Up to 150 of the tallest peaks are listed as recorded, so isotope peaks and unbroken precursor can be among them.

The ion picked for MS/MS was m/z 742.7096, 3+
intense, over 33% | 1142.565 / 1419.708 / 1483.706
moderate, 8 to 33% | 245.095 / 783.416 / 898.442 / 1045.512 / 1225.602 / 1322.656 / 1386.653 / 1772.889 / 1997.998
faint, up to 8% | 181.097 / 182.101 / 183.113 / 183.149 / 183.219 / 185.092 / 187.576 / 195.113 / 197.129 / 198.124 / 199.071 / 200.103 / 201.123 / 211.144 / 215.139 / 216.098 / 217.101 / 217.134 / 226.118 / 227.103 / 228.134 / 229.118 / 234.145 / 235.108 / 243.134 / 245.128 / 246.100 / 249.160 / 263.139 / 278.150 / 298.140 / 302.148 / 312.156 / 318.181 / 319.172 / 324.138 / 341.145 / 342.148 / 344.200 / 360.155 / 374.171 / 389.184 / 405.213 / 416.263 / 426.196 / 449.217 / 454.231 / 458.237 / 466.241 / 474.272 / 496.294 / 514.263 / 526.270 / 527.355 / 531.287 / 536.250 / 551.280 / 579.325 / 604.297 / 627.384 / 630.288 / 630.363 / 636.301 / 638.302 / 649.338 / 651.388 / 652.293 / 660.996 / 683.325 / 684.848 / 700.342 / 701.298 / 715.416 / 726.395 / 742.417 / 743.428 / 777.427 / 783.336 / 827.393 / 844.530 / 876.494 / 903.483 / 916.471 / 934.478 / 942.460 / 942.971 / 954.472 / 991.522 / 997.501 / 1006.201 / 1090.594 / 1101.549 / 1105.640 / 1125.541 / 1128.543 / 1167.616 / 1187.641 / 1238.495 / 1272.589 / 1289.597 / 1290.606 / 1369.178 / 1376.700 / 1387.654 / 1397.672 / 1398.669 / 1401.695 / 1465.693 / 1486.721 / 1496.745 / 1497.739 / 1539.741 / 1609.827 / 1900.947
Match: LDPQYLVDDLRPEFAGYSK (probable)
Calculated monoisotopic mass: 2225.1004 Da | Cleavages seen: 10 of 18 | Species: Saccharomyces cerevisiae | Observed mass: 2225.107 Da | Order not fixed by the main ion series: L1-D2, L10-F14, G16-Y17, S18-K19
Matched peaks:
* 201.12 = a2
* 229.12 = b2
* 234.15 = y2
* 263.14 = y5++
* 454.23 = b4
* 942.46 = y16-NH3++
* 1167.62 = y10
* 1397.67 = y12
* 1398.67 = y12 isotope
* 1496.75 = y13
* 1497.74 = y13 isotope
* 1609.83 = y14
* 1772.89 = b15
* 1900.95 = y16
* 1998.00 = y17

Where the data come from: Species: Saccharomyces cerevisiae. Experimental condition: material: affinity pull-down eluate. The proteins had been digested by trypsin. Acquired on Orbitrap Fusion Lumos. Multiply charged fragments may be listed at their singly charged m/z, since the data were charge-deconvoluted.